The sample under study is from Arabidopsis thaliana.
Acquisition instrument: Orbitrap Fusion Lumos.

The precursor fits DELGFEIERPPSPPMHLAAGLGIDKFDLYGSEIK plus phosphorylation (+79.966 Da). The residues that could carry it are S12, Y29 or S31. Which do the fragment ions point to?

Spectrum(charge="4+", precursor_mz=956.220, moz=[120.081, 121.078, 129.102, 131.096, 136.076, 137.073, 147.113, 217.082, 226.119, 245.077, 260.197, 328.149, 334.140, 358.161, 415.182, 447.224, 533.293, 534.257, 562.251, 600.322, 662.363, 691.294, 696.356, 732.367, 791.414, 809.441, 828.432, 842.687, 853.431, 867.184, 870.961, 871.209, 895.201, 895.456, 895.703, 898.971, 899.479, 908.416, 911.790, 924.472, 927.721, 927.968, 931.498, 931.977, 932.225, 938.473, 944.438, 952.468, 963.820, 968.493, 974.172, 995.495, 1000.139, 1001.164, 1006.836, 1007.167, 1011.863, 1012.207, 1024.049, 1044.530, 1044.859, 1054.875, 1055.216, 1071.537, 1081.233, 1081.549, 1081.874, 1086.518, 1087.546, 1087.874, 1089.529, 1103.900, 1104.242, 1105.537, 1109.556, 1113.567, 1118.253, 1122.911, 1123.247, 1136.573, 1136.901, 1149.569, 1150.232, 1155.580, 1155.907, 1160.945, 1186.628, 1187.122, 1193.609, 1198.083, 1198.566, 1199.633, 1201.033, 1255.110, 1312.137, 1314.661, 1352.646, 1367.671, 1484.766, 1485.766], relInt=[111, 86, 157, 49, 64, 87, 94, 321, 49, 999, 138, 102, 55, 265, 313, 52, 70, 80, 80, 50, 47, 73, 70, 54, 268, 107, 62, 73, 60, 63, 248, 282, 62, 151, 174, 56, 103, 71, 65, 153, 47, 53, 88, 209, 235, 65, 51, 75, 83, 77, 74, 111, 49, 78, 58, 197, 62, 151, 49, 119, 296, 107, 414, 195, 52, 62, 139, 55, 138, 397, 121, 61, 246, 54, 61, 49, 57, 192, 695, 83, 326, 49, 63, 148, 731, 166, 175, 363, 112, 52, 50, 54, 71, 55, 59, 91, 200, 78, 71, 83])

Take y22 3+ at 791.414, y8 at 924.472 and y22 2+ at 1186.628: this evidence fits S12 and not Y29. The ion evidence from y7 at 809.441, y8 at 924.472 and y22 2+ at 1186.628 matches a modified S12 and not a modification on S31. Answer: S12 (DELGFEIERPPS[Phospho]PPMHLAAGLGIDKFDLYGSEIK).

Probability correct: 0.99
Explained peaks: 120.081 F immonium, 129.102 y1-H2O, 136.076 Y immonium, 147.113 y1, 217.082 a2, 245.077 b2, 260.197 y2, 334.140 int. GFE, 358.161 b3, 415.182 b4, 447.224 int. ELGF, 533.293 y5, 534.257 a5, 562.251 b5, 600.322 y10 2+, 691.294 b6, 696.356 y6, 791.414 y22 3+, 809.441 y7, 895.201 y32 4+, 895.456 y32 4+ 13C, 895.703 y32 4+ 13C2, 898.971 y17 2+, 899.479 y17 2+ 13C, 911.790 y25 3+, 924.472 y8, 963.820 y26 3+, 1006.836 y27 3+, 1007.167 y27 3+ 13C, 1024.049 y19 2+, 1044.530 y28 3+, 1044.859 y28 3+ 13C, 1071.537 y9, 1087.546 y29 3+, 1087.874 y29 3+ 13C, 1089.529 b9, 1136.573 y30 3+, 1136.901 y30 3+ 13C, 1155.580 y31 3+, 1186.628 y22 2+, 1187.122 y22 2+ 13C, 1199.633 y10, 1314.661 y11, 1352.646 b12-H3PO4, 1367.671 b25-NH3 2+, 1484.766 y13, 1485.766 y13 13C